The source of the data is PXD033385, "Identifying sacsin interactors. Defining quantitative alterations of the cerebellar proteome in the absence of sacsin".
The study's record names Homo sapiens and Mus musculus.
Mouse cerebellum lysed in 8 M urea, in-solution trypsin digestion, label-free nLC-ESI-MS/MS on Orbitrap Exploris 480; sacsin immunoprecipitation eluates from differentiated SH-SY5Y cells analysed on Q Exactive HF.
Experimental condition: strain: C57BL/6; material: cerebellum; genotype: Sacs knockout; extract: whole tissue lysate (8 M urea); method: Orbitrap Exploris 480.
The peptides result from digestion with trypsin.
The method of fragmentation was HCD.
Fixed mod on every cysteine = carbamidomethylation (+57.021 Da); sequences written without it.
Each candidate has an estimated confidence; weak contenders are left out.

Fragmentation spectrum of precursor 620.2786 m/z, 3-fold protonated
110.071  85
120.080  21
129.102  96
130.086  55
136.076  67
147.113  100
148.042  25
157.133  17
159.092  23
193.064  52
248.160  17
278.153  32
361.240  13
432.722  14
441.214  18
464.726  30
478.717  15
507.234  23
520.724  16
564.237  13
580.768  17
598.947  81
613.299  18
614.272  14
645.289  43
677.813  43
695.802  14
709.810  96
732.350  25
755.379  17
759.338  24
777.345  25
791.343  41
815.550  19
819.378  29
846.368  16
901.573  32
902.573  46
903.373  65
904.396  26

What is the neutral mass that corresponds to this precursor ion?
1857.814 Da [(m/z − 1.00728) × 3].

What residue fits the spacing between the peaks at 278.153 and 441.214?
For a gap of 163.061, the match is tyrosine (Y), with residue mass 163.063.

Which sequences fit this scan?
WRLM[+15.9949]ESHGFEEYMK (99%)

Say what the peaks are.
y1: 147.113
b11^2: 709.810
y1-H2O: 129.102
immonium H: 110.071
precursor-CH4SO^3: 598.947
immonium Y: 136.076
y1-NH3: 130.086
b10^2: 645.289
b12^2: 791.343
y2: 278.153
b6: 819.378
b5: 732.350
b8^2: 507.234
immonium W: 159.092
immonium F: 120.080
y3: 441.214
b6-CH4SO: 755.379
b9^2: 580.768
y8^2: 520.724
y6: 846.368
b7^2: 478.717
precursor-H2O^3: 614.272
y9^2: 564.237

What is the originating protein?
Fatty acid-binding protein 5 (Fabp5, Q05816, Mus musculus), residues 11 to 24.

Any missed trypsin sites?
No cut occurred after R2, so the count is 1.